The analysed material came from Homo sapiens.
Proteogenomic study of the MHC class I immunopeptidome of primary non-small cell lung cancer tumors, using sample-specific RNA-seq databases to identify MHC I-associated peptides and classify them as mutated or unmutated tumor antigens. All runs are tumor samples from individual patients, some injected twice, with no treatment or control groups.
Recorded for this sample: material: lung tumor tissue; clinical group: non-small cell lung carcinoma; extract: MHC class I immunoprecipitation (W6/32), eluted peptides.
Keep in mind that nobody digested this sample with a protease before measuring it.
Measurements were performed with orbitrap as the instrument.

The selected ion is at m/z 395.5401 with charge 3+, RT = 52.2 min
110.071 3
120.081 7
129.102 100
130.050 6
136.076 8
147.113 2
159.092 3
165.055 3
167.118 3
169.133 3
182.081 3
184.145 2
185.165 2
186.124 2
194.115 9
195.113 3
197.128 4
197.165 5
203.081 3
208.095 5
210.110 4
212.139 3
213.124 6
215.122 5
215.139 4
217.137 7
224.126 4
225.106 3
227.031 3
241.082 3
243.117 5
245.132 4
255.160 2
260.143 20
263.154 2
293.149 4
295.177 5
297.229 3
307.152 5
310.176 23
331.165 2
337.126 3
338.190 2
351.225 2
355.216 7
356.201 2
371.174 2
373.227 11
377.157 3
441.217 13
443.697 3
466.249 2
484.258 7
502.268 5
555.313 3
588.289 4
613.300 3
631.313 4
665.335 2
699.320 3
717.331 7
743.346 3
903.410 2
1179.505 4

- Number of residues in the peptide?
  Residues: 9.

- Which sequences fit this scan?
  KMLEEIMKY
How sure: near certain, 99%

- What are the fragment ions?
  136.076 is immonium Y; 182.081 is y1; 243.117 is b2-NH3; 260.143 is b2; 293.149 is y2-NH3; 307.152 is b5-H2O^2+; 310.176 is y2; 355.216 is b3-H2O; 356.201 is b3-NH3; 373.227 is b3; 441.217 is y3; 484.258 is b4-H2O; 502.268 is b4; 613.300 is b5-H2O; 631.313 is b5; 665.335 is y5-H2O

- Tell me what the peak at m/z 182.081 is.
  Peak at m/z 182.081, assigned y1: the last residue (Y), charge 1+.

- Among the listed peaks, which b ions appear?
  b2, b3, b4 and b5.

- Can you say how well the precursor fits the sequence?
  Error +0.3 ppm vs. calculated m/z 395.5400.